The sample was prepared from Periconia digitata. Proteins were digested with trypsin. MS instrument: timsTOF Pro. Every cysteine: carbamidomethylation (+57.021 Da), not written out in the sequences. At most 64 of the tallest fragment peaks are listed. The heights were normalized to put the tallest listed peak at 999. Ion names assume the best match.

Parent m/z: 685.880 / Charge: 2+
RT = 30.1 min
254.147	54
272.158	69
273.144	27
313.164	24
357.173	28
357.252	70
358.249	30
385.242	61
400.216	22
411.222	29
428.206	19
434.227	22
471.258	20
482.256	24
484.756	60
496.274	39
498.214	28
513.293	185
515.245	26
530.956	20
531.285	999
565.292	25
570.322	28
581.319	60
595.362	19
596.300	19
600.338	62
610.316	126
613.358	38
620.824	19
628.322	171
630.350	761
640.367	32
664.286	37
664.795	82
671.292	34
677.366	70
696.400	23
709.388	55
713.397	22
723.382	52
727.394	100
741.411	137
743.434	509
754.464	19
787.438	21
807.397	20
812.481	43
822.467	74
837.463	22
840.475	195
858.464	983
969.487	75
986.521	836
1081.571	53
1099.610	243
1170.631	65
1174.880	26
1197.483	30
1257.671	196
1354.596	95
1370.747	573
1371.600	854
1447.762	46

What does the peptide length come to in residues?
Residue count: 13.

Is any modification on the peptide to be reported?
No, none to report.

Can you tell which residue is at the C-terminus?
R, arginine.

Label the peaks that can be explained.
434.227 = y4, 531.285 = y5, 630.350 = y6, 743.434 = y7, 858.464 = y8, 986.521 = y9, 1099.610 = y10, 1170.631 = y11, 1257.671 = y12, 272.158 = b3, 385.242 = b4, 513.293 = b5, 628.322 = b6, 741.411 = b7, 840.475 = b8, 969.487 = y9-NH3, 484.756 = y9-H2O^2+, 620.824 = y12-NH3^2+, 254.147 = b3-H2O, 496.274 = b5-NH3, 610.316 = b6-H2O, 822.467 = b8-H2O, 812.481 = a8, 677.366 = precursor-NH3^2+, 1370.747 = precursor, 357.173 = int LQD, 400.216 = int SALQ

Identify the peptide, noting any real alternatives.
1. LSALQDIVPASTR, 0.99

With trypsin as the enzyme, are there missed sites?
No.